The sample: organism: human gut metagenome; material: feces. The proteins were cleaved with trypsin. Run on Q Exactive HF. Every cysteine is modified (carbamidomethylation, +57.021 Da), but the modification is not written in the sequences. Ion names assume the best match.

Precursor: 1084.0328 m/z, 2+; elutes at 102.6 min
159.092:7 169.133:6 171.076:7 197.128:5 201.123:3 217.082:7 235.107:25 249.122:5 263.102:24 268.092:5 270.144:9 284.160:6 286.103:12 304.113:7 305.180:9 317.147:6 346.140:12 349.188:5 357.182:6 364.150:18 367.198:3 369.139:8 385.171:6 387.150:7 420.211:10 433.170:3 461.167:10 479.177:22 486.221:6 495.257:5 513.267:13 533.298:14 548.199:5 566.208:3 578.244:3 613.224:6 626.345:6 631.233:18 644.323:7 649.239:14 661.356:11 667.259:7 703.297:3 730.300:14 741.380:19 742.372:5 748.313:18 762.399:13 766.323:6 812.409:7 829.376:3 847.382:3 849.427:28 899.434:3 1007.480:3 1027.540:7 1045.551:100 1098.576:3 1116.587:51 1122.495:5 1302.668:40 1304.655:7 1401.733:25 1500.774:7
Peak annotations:
305.18 → y3 +SAK
420.21 → y4 +D
533.30 → y5 +L
661.36 → y6 +Q
762.40 → y7 +T
849.43 → y8 +S
1045.55 → y10 +PV
1116.59 → y11 +A
1302.67 → y12 +W
1401.73 → y13 +V
263.10 → b2 +DF
364.15 → b3 +T
479.18 → b4 +D
566.21 → b5 +S
667.26 → b6 +T
766.32 → b7 +V
201.12 → y2-NH3
644.32 → y6-NH3
1027.54 → y10-H2O
1098.58 → y11-H2O
346.14 → b3-H2O
461.17 → b4-H2O
548.20 → b5-H2O
649.24 → b6-H2O
748.31 → b7-H2O
847.38 → b8-H2O
235.11 → a2
169.13 → PV-CO internal
197.13 → PV internal
217.08 → TD internal
249.12 → FT internal
284.16 → PVS internal
286.10 → TDS-H2O internal
304.11 → TDS internal
317.15 → STQ internal
513.27 → PVSTQ internal
159.09 → imm. W
Proposed sequence: DFTDSTVVWAPVSTQLDSAK (prob. 0.99)
Elemental formula: C96H147N23O34
Calculated mass: 2166.0481 Da
Precursor error: +1.4 ppm
Explained intensity: 76%
Backbone bonds with an ion: 15 of 19
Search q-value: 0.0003
Neutral mass: 2166.051 Da
Order not fixed by the main ion series: D1-F2, P11-V12, S18-K20